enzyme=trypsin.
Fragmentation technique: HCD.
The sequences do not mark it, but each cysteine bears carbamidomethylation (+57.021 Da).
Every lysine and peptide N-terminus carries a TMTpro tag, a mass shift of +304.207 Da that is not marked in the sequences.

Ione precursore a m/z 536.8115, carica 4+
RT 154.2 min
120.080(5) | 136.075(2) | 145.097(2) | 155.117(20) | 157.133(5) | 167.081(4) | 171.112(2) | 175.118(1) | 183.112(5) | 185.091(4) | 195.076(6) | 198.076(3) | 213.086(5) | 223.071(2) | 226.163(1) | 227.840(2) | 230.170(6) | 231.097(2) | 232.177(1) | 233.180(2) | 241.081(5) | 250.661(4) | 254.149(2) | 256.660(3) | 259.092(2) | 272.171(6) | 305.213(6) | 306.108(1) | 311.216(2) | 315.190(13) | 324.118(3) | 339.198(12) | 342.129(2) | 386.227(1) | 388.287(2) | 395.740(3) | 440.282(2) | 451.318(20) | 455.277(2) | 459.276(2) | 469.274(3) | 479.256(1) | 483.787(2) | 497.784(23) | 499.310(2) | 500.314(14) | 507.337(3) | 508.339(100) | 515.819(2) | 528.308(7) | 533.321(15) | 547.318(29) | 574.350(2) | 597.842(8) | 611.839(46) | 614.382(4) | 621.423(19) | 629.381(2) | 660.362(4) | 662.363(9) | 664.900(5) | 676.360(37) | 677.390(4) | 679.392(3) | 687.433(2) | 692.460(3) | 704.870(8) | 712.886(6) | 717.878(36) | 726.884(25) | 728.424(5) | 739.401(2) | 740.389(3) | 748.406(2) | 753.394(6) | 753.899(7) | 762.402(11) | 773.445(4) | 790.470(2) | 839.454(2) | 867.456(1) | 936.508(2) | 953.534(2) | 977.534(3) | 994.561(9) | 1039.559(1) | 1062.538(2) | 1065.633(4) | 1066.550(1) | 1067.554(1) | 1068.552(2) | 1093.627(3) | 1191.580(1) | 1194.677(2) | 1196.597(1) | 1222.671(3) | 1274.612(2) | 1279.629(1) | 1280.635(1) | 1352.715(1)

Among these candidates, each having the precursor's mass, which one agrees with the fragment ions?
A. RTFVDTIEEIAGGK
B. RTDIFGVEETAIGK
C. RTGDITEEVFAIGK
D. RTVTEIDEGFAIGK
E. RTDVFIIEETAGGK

B - RTDIFGVEETAIGK. b and y ions that find a matching peak: 3 for A, 20 for B, 8 for C, 8 for D and 5 for E.

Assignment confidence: 0.99
Matched peaks: 120.08: imm. F | 171.11: int(IG) | 213.09: int(ET-H2O) | 226.16: y1++ | 231.10: int(ET) | 241.08: int(EE-H2O) | 259.09: int(EE) | 305.21: intact tag | 311.22: y3++ | 339.20: b3++ | 395.74: b4++ | 451.32: y1 | 469.27: b5++ | 497.78: b6++ | 508.34: y2 | 547.32: b7++ | 611.84: b8++ | 621.42: y3 | 660.36: b3-NH3 | 676.36: b9++ | 677.39: b3 | 692.46: y4 | 717.88: b10-H2O++ | 726.88: b10++ | 753.39: b11-H2O++ | 753.90: b11-H2O++ isotope | 762.40: b11++ | 773.45: b4-NH3 | 790.47: b4 | 977.53: b6-NH3 | 994.56: b6 | 1065.63: a7 | 1093.63: b7 | 1194.68: a8 | 1222.67: b8